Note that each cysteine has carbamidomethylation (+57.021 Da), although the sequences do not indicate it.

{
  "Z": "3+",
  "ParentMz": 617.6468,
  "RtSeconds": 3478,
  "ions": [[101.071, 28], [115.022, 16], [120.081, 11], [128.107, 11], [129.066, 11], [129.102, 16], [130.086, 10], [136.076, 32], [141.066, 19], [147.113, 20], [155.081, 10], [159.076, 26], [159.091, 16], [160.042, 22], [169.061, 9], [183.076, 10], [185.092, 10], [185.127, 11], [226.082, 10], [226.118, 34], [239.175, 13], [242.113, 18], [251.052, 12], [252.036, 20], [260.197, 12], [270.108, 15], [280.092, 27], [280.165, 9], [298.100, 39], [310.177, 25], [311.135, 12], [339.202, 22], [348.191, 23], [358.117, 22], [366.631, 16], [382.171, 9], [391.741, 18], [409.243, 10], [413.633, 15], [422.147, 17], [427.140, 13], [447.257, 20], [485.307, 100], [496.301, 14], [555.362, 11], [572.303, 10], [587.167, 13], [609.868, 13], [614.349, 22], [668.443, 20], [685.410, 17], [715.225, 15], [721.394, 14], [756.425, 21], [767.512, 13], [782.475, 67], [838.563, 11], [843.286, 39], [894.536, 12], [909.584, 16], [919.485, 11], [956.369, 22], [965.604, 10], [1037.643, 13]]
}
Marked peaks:
* 147.113 = y(1)
* 260.197 = y(2)
* 485.307 = y(4)
* 782.475 = y(7)
* 391.741 = y(7)++
* 298.100 = b(2)
* 427.140 = b(3)
* 587.167 = b(4)
* 715.225 = b(5)
* 358.117 = b(5)++
* 843.286 = b(6)
* 422.147 = b(6)++
* 956.369 = b(7)
* 129.102 = y(1)-H2O
* 130.086 = y(1)-NH3
* 413.633 = b(6)-NH3++
* 339.202 = int. IPQ
* 101.071 = immonium Q
Putative peptide: CHECQQLLPSIPQLK (prob. 0.99)
Elemental formula: C79H131N23O24S2; Calculated mass: 1849.9179 Da; Precursor error: +0.4 ppm; Matched intensity: 40%; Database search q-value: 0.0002; Protein match: Aprataxin (APTX, Q7Z2E3); Organism: Homo sapiens

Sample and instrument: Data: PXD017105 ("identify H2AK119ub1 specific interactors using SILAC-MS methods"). Material from Homo sapiens was analysed. Conditions of this sample: strain: HEK293T; material: nuclear extract pull-down; extract: mononucleosome pull-down, in-gel digest; bait: H2AK119ub1 mononucleosome and unmodified H2A mononucleosome mixed. The proteins had been digested by trypsin. Acquired on Q Exactive with HCD.